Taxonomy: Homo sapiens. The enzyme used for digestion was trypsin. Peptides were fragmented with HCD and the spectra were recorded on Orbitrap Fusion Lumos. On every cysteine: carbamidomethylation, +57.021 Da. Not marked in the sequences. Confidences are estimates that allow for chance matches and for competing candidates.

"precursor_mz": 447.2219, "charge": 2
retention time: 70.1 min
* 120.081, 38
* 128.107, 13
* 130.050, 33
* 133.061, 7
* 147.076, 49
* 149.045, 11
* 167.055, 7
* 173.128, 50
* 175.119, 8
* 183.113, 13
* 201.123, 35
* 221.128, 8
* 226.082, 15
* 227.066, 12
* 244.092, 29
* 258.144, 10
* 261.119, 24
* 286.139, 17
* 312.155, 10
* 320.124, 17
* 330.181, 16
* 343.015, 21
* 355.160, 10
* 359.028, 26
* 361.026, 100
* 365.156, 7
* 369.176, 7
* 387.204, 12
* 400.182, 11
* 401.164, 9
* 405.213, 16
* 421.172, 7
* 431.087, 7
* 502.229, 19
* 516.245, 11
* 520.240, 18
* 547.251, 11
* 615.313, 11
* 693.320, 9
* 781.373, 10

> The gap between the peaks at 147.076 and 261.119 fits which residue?
Peak-to-peak difference 114.043; matches asparagine (N), residue mass 114.043.

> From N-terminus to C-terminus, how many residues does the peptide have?
7 residues.

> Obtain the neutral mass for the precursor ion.
(m/z − 1.00728) × 2 = 892.429 Da.

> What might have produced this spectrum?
{"KEFDINQ": 0.99}

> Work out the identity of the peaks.
147.076 (y1); 120.081 (imm F); 130.050 (y1-NH3); 244.092 (y2-NH3); 261.119 (y2); 502.229 (b4-H2O); 520.240 (b4); 405.213 (b3); 387.204 (b3-H2O); 615.313 (b5-H2O); 258.144 (b2)